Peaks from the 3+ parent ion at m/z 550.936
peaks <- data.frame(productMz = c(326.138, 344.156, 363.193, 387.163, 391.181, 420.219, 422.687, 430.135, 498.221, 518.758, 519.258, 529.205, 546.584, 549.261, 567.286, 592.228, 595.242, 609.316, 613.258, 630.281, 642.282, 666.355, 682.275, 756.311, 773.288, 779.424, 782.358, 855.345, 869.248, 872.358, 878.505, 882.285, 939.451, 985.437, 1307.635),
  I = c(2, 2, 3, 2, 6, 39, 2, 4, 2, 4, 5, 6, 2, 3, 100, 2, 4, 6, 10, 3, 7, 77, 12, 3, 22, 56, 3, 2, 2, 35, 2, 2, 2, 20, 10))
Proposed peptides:
#1 (+57.02)-ATNPGDC(+57.02)VLVFGDTK 0.75
Peak identities:
y_3 363.193
y_5 567.286
y_6 666.355
y_7 779.424
y_8 878.505
y_12 1307.635
b_3 344.156
b_5 498.221
b_6 613.258
b_7 773.288
b_8 872.358
b_9 985.437
y_5-H2O 549.261
b_6-H2O 595.242
b_8-NH3 855.345
int(PGDC(+57.02)V) 529.205

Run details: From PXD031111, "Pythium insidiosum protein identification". The sample under study is from Pythium sp. PV So7. Cell-free culture filtrate from Sabouraud dextrose broth cultures (7 days), concentrated, separated by SDS-PAGE, gel lanes cut and in-gel trypsin digested; nano-LC C18 (45 min gradient), micrOTOF-Q II data-dependent MS/MS; Mascot search against the Pi-S genome. Recorded for this sample: strain: Pi-S; material: cell-free culture filtrate; medium: Sabouraud dextrose broth; time: 7 days; treatment: 25 °C (ambient temperature). Digested with trypsin. The experiment used Bruker Daltonics micrOTOF series as its mass spectrometer.